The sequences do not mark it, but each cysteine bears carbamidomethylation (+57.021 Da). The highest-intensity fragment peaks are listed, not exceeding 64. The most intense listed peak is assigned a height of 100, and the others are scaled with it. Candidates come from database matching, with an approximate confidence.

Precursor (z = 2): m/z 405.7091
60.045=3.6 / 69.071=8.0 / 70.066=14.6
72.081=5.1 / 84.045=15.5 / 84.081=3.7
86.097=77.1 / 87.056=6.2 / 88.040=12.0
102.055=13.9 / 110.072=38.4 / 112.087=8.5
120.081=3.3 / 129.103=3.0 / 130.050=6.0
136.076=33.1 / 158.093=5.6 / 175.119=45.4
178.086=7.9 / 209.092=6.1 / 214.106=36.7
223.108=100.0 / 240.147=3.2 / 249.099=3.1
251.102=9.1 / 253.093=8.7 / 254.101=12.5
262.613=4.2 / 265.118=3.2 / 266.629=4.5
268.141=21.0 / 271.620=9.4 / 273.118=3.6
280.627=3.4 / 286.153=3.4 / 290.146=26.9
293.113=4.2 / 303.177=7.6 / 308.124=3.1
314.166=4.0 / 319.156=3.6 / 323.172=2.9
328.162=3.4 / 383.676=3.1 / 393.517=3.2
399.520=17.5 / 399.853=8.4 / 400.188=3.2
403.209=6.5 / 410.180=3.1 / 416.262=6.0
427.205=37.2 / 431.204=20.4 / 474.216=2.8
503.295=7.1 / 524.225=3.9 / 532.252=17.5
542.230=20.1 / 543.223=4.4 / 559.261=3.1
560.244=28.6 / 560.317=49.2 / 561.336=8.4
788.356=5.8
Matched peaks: a2 at 223.108 | immonium L/I at 86.097 | y6 at 560.317 | y1 at 175.119 | immonium Y at 136.076 | b2 at 251.102 | immonium R-NH3 at 112.087 | y3 at 303.177 | y5 at 503.295 | y4 at 416.262 | y1-NH3 at 158.093 | a1 at 60.045 | y3-NH3 at 286.153 | b3 at 308.124
Rank 1: SYGSLAGR (very high, 99%)
Calculated mass: 809.4032 Da | Matched intensity: 42% | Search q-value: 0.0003 | Organism: Segatella baroniae | Observed mass: 809.404 Da | Stretches of unproven order: S1-Y2, A6-G7

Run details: organism=Segatella baroniae B14. Recorded for this sample: strain: B14; material: cells; medium: M2-B. Peptides were produced with trypsin as the protease. The spectra come from Q Exactive HF, and fragmentation was by HCD.